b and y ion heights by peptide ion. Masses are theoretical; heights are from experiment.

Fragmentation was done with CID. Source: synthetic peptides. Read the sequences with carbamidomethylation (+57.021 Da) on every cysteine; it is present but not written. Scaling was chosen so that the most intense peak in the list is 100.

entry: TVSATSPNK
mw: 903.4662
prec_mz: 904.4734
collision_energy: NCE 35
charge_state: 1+
m_z: [261.156,358.208,359.193,445.241,460.240,546.288,547.272,617.325,644.325,704.357,758.368,803.426]
height: [4,94,12,50,3,33,4,27,9,100,13,4]
ann: ["y2","y3","b4","y4","b5","y5","b6","y6","b7","y7","b8","y8"]

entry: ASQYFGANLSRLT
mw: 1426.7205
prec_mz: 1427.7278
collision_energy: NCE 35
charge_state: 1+
m_z: [476.283,589.367,597.267,725.325,774.447,831.468,839.368,952.452,978.537,1039.484,1141.600,1195.585,1269.659,1308.670,1356.691]
height: [2,2,2,2,4,8,4,10,6,2,10,100,8,61,2]
ann: ["y4","y5","b5","b7","y7","y8","b8","b9","y9","b10","y10","b11","y11","b12","y12"]

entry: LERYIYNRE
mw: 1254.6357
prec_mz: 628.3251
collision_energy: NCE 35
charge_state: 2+
m_z: [243.134,304.162,399.235,418.204,419.727,476.748,507.262,554.799,562.298,571.783,581.268,675.382,694.352,838.446,857.415,952.489]
height: [4,6,19,9,2,2,100,53,9,9,28,19,19,15,49,17]
ann: ["b2","y2","b3","y3","b6++","b7++","y7++","b8++","b4","y8++","y4","b5","y5","b6","y6","b7"]

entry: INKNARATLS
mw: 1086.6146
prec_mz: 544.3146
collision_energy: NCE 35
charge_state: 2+
m_z: [219.134,228.134,356.229,384.727,391.219,430.751,435.251,470.272,487.773,491.793,618.357,697.410,732.400,768.448,860.495,869.495,974.538,982.579]
height: [4,13,4,1,4,46,20,24,37,100,12,5,59,5,14,11,2,1]
ann: ["y2","b2","b3","b7++","y4","y8++","b8++","b4","y9++","b9++","y6","b6","y7","b7","y8","b8","y9","b9"]

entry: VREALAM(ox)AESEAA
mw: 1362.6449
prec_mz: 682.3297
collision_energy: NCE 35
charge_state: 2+
m_z: [256.177,377.167,385.219,394.210,429.729,456.257,494.250,506.209,537.766,569.341,577.246,602.287,632.796,637.806,640.378,724.282,787.413,795.319,858.450,908.403,979.440,987.493,1074.525,1108.483,1203.567]
height: [1,5,4,1,2,5,16,5,4,18,9,63,2,100,13,6,15,10,8,3,2,24,5,1,10]
ann: ["b2","y4","b3","b7++","b8++","b4","b9++","y5","b10++","b5","y6","b11++","y12++","b12++","b6","y7","b7","y8","b8","y9","y10","b9","b10","y11","b11"]

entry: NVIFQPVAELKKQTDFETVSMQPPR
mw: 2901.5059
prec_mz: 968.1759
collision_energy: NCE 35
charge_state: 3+
m_z: [327.203,369.224,474.271,497.283,602.330,620.358,628.324,684.406,699.382,704.332,715.356,748.435,768.362,798.451,798.959,814.424,832.409,856.473,869.488,896.457,915.472,930.007,952.999,994.528,998.531,1017.520,1044.514,1045.052,1053.038,1094.586,1102.573,1111.615,1138.102,1151.099,1191.583,1203.622,1215.128,1239.710,1267.652,1288.662,1306.610,1316.178,1345.205,1364.704,1367.805,1394.739,1407.657,1495.863,1535.716,1663.811]
height: [9,7,5,5,7,1,6,2,3,2,20,5,6,6,5,9,6,14,7,9,16,6,24,3,2,6,9,6,7,8,5,5,5,100,16,4,19,2,17,58,5,3,35,3,2,2,5,2,2,2]
ann: ["b3","y3","b4","y4","b5","b11++","y5","b12++","b6","y12++","y6","b13++","y13++","b7","b14++","y7","y14++","b15++","b8","y15++","y8","b16++","y16++","b17++","b9","y17++","y9","b18++","y18++","b19++","y19++","b10","b20++","y20++","y10","b21++","y21++","b11","b22++","y22++","y11","b23++","y23++","b24++","b12","y24++","y12","b13","y13","y14"]

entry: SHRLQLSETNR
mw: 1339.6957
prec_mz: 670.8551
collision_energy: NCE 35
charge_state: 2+
m_z: [225.098,289.162,311.675,381.199,390.210,424.217,476.254,494.283,519.252,526.778,558.810,583.799,606.284,622.342,627.339,719.368,735.426,822.458,847.427,951.501,960.511,1052.548,1166.591]
height: [14,3,5,12,33,1,100,5,5,4,16,4,27,16,12,21,15,7,19,49,45,4,21]
ann: ["b2","y2","b5++","b3","y3","y7++","b8++","b4","y4","b9++","y9++","b10++","y5","b5","y10++","y6","b6","b7","y7","b8","y8","b9","b10"]

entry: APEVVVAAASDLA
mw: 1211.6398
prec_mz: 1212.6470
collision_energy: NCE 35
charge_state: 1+
m_z: [496.277,595.345,618.309,666.382,717.378,737.419,808.456,895.488,1010.515,1123.599]
height: [2,7,1,12,2,21,25,6,45,100]
ann: ["b5","b6","y7","b7","y8","b8","b9","b10","b11","b12"]

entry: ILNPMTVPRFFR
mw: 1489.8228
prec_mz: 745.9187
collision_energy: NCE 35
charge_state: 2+
m_z: [227.175,322.187,341.218,411.243,438.271,461.767,469.256,511.794,527.287,569.312,575.813,585.329,625.357,632.835,658.863,670.359,689.377,722.410,769.428,821.478,922.526,1022.582,1053.566,1150.619,1169.650,1264.662,1316.718]
height: [4,3,7,8,2,6,12,2,4,2,61,4,8,100,2,22,38,39,9,9,10,8,5,21,3,3,27]
ann: ["b2","y2","b3","y6++","b4","y7++","y3","b9++","y8++","b5","y9++","b10++","y4","y10++","b11++","b6","y11++","y5","b7","y6","y7","b9","y8","y9","b10","y10","b11"]

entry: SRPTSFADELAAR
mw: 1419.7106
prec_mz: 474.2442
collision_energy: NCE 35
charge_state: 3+
m_z: [175.119,215.642,244.140,246.156,265.140,280.164,317.193,337.677,338.674,373.196,374.193,430.277,431.706,442.241,446.730,496.228,529.273,552.770,559.320,588.288,589.296,623.807,667.347,674.347,676.341,745.384,747.378,862.405,991.448]
height: [6,2,10,34,2,2,100,21,10,21,23,72,27,1,9,58,9,88,22,33,8,7,2,46,15,10,9,3,2]
ann: ["y1","y4++","b2","y2","b5++","y5++","y3","y6++","b6++","y7++","b7++","y4","b8++","b4","y8++","b9++","b5","b10++","y5","b11++","y11++","b12++","y12++","y6","b6","y7","b7","b8","b9"]

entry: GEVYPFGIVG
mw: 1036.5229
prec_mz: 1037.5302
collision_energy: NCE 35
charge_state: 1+
m_z: [589.334,693.324,750.346,752.398,851.466,863.430,962.498]
height: [61,8,8,22,3,100,100]
ann: ["y6","b6","b7","y7","y8","b8","b9"]

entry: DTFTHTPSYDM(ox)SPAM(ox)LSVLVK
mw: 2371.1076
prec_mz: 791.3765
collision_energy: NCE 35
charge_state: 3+
m_z: [246.181,359.265,403.246,438.765,444.198,458.334,465.198,487.291,525.730,530.807,545.366,583.243,602.257,604.325,656.761,658.450,661.838,700.277,703.305,743.370,748.804,784.322,800.357,805.485,835.412,857.840,876.522,885.936,887.389,914.382,954.466,957.898,973.575,1004.990,1007.432,1050.453,1060.607,1063.974,1078.524,1113.508,1129.048,1165.480,1207.642,1312.515,1322.669,1399.547]
height: [5,16,2,1,1,9,2,82,2,29,21,13,6,20,28,23,17,53,15,13,5,2,2,14,15,16,18,4,17,24,3,7,100,10,8,19,35,29,13,49,2,17,4,11,4,23]
ann: ["y2","y3","y7++","y8++","b8++","y4","b4","y9++","b9++","y10++","y5","b10++","b5","y11++","b11++","y6","y12++","b12++","b6","y13++","b13++","b14++","b7","y7","y15++","b15++","y8","y16++","b8","b16++","y17++","b17++","y9","y18++","b18++","b9","y10","b19++","y19++","b20++","y20++","b10","y11","b11","y12","b12"]

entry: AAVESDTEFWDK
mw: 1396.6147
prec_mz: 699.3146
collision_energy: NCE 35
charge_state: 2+
m_z: [242.150,262.140,371.193,413.193,448.219,458.225,573.251,578.743,595.287,628.278,663.796,674.299,724.330,803.342,825.378,940.405,950.410,1027.437,1136.490,1156.479,1251.516,1255.548]
height: [9,12,18,1,30,8,10,3,32,100,5,11,13,17,20,31,23,81,25,62,11,10]
ann: ["b3","y2","b4","y6++","y3","b5","b6","y9++","y4","y10++","y11++","b7","y5","b8","y6","y7","b9","y8","b10","y9","b11","y10"]